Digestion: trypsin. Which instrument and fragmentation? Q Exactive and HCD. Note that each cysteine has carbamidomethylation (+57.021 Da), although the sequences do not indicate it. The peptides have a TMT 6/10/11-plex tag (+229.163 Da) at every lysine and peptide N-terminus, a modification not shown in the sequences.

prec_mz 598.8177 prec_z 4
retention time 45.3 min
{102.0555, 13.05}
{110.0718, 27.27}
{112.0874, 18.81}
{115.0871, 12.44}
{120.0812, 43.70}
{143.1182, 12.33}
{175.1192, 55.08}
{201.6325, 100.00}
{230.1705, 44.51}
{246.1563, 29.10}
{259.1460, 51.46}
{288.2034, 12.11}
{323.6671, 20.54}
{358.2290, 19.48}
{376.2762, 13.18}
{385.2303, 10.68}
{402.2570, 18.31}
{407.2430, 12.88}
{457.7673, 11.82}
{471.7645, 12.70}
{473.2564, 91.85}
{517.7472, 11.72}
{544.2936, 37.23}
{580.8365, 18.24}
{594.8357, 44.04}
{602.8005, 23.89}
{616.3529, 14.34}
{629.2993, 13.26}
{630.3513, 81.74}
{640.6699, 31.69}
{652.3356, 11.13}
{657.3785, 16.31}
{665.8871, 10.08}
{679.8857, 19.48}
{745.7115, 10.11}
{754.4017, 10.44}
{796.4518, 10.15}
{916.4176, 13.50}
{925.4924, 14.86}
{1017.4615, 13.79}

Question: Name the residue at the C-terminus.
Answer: It is arginine (R).

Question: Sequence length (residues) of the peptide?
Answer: 19 residues long.

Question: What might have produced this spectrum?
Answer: QDALREFVAVTGTEEDRAR
Probability: 99%

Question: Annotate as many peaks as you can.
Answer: 102.06 imm E, 112.09 imm R-17, 120.08 imm F, 175.12 y1, 201.63 y3^2, 230.17 whole tag, 246.16 y2, 259.15 y4^2, 323.67 y5^2, 358.23 b1, 385.23 y3-17, 402.26 y3, 407.24 b5^2, 471.76 b6^2, 473.26 b2, 517.75 y9^2, 544.29 b3, 594.84 b8^2, 602.80 y11^2, 629.30 y5-17, 630.35 b9^2, 640.67 y17^3, 652.34 y12^2, 657.38 b4, 679.89 b10^2, 796.45 b5-17, 916.42 y8-17, 925.49 b6-17, 1017.46 y9-17

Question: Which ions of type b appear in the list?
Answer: b1, b2, b3, b4, b5, b6, b8, b9 and b10.

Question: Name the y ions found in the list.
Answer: y1, y2, y3, y4, y5, y9, y11, y12 and y17.

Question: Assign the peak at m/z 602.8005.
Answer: m/z 602.8005 is y11^2: the last 11 residues (AVTGTEEDRAR), charge 2+.

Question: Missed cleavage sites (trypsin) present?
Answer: The missed-cleavage count is 2, with no cut after R5 and R17.